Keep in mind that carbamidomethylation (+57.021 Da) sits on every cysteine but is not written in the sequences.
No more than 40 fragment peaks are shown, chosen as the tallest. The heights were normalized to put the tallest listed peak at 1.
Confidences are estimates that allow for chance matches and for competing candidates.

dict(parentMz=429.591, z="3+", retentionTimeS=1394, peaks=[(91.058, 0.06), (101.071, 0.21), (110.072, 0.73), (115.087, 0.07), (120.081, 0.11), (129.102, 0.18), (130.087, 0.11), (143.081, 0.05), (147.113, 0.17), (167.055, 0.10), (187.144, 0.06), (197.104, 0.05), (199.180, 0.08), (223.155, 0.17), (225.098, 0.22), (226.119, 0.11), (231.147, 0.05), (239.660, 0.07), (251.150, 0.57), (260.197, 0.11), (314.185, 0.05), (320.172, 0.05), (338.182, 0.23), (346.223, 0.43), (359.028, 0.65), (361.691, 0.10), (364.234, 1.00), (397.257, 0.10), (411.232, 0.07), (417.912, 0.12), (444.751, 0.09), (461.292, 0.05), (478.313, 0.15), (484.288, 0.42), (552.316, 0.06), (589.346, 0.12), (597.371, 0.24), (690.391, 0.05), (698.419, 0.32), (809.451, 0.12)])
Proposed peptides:
* HLIPQTLSHLK	0.99
Elemental formula: C59H99N17O15
Theoretical neutral mass: 1285.7507 Da
Matched intensity: 75%
Backbone bonds with an ion: 9 of 10
Source protein: Cytoplasmic dynein 1 heavy chain 1 (DYNC1H1, Q14204)
Residues: 4389-4399
Organism: Homo sapiens
Precursor neutral mass: 1285.751 Da
Order taken from the database: H1-L2
Interpreted peaks: 147.113 y1 +K | 260.197 y2 +L | 397.257 y3 +H | 484.288 y4 +S | 597.371 y5 +L | 698.419 y6 +T | 251.150 b2 +HL | 364.234 b3 +I | 461.292 b4 +P | 231.147 b4^2 | 589.346 b5 +Q | 690.391 b6 +T | 129.102 y1-18 | 130.087 y1-17 | 809.451 y7-17 | 346.223 b3-18 | 223.155 a2 | 197.104 int(SH-28) | 225.098 int(SH) | 226.119 int(PQ) | 320.172 int(LSH-18) | 338.182 int(LSH) | 101.071 Imm-Q | 110.072 Imm-H

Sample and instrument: Taxon: Homo sapiens. Conditions of this sample: run type: fraction series; strain: Hep3B; material: cells; health: hepatocellular carcinoma; method: Q Exactive, data-dependent LC-MS/MS; fraction: fraction 14. The spectra were recorded with HCD fragmentation.